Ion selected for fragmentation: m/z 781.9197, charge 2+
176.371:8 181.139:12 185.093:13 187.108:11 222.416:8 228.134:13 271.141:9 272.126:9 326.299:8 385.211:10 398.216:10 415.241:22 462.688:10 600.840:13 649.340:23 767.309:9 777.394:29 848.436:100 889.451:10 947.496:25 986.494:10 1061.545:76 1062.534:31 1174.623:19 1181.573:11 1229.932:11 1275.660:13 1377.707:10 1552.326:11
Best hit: VSTTLNVAQAYYAR(+6)
Match confidence: 99%
Modifications: a heavy SILAC label on R14 | Monoisotopic mass: 1561.8196 Da | Mass error: +3.4 ppm | From protein: Unconventional myosin-Ib (MYO1B, O43795) | Species: Homo sapiens | Precursor neutral mass: 1561.825 Da | Residues whose order the peaks leave open: V1-S2, A10-Y11, Y12-A13
Matched peaks: y1 = 181.139, b2 = 187.108, internal LN = 228.134, internal AQA = 271.141, y3-NH3 = 398.216, y3 = 415.241, y5 = 649.340, y6 = 777.394, y7 = 848.436, y8 = 947.496, y9 = 1061.545, y10 = 1174.623, y11 = 1275.660

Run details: Source organism: Homo sapiens. Quantitative proteomic characterization of stomach (gastric) cancer cell lines using a SILAC-labelled reference proteome as an internal standard. Several gastric cancer cell lines (SNU-1, SNU-5, SNU-16, MKN-45, MKN-74) were analysed with replicates and peptide fractionation. Sample conditions: strain: SNU-1; material: cells; health: stomach cancer; fraction: fraction 7. The digest was prepared with trypsin. The spectra come from Q Exactive, and fragmentation was by HCD.